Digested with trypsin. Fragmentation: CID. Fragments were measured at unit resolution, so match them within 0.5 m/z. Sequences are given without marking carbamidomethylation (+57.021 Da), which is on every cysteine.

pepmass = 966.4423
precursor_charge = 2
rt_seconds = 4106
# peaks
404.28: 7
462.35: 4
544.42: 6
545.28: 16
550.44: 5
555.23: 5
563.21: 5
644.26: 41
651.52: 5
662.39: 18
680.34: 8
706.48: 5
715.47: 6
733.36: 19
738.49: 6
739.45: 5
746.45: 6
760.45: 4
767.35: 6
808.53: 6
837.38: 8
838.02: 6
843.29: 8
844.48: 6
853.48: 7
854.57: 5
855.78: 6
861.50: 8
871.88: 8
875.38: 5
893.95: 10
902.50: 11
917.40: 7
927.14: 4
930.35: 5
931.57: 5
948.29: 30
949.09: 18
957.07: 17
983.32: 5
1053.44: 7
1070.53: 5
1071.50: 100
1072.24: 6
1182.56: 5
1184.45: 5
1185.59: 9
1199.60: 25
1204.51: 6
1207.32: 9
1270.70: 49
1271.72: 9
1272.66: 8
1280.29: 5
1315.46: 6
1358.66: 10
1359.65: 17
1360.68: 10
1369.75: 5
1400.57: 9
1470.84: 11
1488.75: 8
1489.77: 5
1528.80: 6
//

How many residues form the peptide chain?
It has 18 residues.

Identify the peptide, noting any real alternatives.
(ac)-M(ox)NSATVAQPVEDVQGDGR - 99%

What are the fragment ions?
| m/z | ion |
|---|---|
| 1071.50 | y10 |
| 1270.70 | y12 |
| 644.26 | b6-H2O |
| 1199.60 | y11 |
| 733.36 | b7 |
| 662.39 | b6 |
| 545.28 | b5-H2O |
| 1470.84 | y14 |
| 1271.72 | y12 iso1 |
| 1400.57 | b13 |
| 861.50 | b8 |
| 871.88 | y17^2 |
| 404.28 | y4 |
| 715.47 | b7-H2O |
| 1528.80 | b14 |
| 746.45 | y7 |
| 1369.75 | y13 |
| 563.21 | b5 |
| 875.38 | y8 |
| 1182.56 | y11-NH3 |
| 462.35 | b4 |

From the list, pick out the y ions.
y4, y7, y8, y10, y11, y12, y13, y14 and y17.

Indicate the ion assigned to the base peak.
Ion: y10. m/z: 1071.50. Corresponds to the last 10 residues (PVEDVQGDGR), charge 1+.